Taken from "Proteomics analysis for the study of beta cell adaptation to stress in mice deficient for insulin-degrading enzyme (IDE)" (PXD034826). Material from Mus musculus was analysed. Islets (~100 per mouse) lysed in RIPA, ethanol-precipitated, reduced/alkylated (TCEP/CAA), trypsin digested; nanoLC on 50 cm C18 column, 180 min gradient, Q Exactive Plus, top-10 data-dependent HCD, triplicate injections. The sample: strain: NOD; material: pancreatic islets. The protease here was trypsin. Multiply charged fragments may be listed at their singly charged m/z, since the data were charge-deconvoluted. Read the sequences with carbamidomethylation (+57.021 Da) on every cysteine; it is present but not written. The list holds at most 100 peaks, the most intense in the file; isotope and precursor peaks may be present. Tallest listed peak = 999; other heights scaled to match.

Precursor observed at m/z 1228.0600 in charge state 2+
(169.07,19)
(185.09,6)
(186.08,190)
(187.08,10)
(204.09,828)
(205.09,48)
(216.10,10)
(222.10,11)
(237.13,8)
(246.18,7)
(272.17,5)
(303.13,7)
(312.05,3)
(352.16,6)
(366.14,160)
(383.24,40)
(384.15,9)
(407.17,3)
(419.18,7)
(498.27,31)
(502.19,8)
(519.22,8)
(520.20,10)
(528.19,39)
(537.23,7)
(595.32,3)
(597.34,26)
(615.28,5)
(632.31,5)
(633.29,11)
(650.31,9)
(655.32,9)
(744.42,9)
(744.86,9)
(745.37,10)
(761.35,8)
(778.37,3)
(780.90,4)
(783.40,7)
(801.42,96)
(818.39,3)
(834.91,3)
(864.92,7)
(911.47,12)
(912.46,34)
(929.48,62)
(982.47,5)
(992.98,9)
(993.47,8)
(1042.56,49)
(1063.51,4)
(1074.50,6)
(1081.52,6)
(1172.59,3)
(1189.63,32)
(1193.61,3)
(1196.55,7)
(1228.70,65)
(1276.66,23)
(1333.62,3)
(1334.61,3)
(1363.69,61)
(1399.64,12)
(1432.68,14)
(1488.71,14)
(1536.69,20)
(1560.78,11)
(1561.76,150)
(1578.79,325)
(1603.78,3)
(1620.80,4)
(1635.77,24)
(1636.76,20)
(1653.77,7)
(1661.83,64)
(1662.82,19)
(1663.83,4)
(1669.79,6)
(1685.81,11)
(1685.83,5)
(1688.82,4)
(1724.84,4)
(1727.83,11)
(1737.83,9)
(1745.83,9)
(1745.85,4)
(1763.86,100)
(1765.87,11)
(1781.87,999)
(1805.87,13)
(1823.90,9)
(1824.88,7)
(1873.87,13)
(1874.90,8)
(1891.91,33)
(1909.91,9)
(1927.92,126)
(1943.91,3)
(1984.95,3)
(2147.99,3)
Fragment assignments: 186.08 -> ox HexNAc-H2O, 187.08 -> ox HexNAc-H2O M+1, 204.09 -> ox HexNAc, 205.09 -> ox HexNAc M+1, 237.13 -> int(HV), 352.16 -> int(VDH), 366.14 -> ox HexHexNAc, 383.24 -> y3+, 498.27 -> y4+, 528.19 -> ox Hex2HexNAc, 597.34 -> y5+, 633.29 -> b6-NH3+, 801.42 -> y7+, 911.47 -> y8-H2O+, 912.46 -> y8-NH3+, 929.48 -> y8+, 1042.56 -> y9+, 1189.63 -> y10+, 1276.66 -> y11+, 1363.69 -> y12+, 1432.68 -> b13+, 1578.79 -> Y0+, 1781.87 -> Y1+, 1927.92 -> Y1+Fuc+
ID: TN(HexNAc2Hex2Fuc1)SSFIQGFVDHVK
Match probability: 90%
Runners-up: -
Modified residues: an N-glycan of composition HexNAc2Hex2Fuc1 on N2
Elemental formula: C105H163N21O46
Mass error: -0.3 ppm
Share of listed intensity explained: 77%
Backbone bonds with an ion: 10 of 13
Source protein: Prosaposin (Psap, Q61207)
Location: 213-226
Protein's organism: Mus musculus
Order not fixed by the main ion series: T1-N2, G8-F9, H12-V13